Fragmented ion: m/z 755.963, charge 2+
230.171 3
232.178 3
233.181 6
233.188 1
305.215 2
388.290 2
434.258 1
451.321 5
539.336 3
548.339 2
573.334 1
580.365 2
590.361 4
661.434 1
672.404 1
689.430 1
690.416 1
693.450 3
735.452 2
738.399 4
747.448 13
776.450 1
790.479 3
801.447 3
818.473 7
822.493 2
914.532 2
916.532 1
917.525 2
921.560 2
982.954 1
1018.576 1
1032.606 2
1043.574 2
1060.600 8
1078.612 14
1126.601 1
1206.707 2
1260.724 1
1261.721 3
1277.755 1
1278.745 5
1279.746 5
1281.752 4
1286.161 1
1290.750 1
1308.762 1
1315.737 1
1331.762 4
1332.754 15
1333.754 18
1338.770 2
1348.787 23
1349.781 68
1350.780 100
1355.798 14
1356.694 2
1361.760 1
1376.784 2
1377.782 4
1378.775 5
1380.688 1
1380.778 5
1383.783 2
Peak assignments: 451.321 [y_1 +K[TMTpro]], 580.365 [y_2 +E], 693.450 [y_3 +L], 822.493 [y_4 +E], 921.560 [y_5 +V], 539.336 [y_6(2+) +R], 434.258 [b_1 +[TMTpro]-E], 590.361 [b_2 +R], 689.430 [b_3 +V], 818.473 [b_4 +E], 1060.600 [b_6 +LE], 573.334 [b_2-17], 672.404 [b_3-17], 801.447 [b_4-17], 914.532 [b_5-17], 1043.574 [b_6-17], 661.434 [a_3], 790.479 [a_4], 1032.606 [a_6], 747.448 [precursor-17(2+)], 305.215 [intact tag]
Best hit: [TMTpro]-ERVELEK[TMTpro] 0.99
Elemental formula: C54[13C]14H117N13[15N]4O20; Theoretical neutral mass: 1509.9012 Da; Intensity explained: 17%; Backbone bonds with an ion: 6 of 6; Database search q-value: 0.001; Protein's organism: Mus musculus; Precursor neutral mass: 1509.911 Da; Stretches of unproven order: none

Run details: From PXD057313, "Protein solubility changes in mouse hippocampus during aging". Sample: Mus musculus. Sample details: run type: fraction series; material: hippocampus; fraction: 34. The proteins were cleaved with trypsin. The measurements used Orbitrap Exploris 480 as the mass spectrometer and HCD for fragmentation.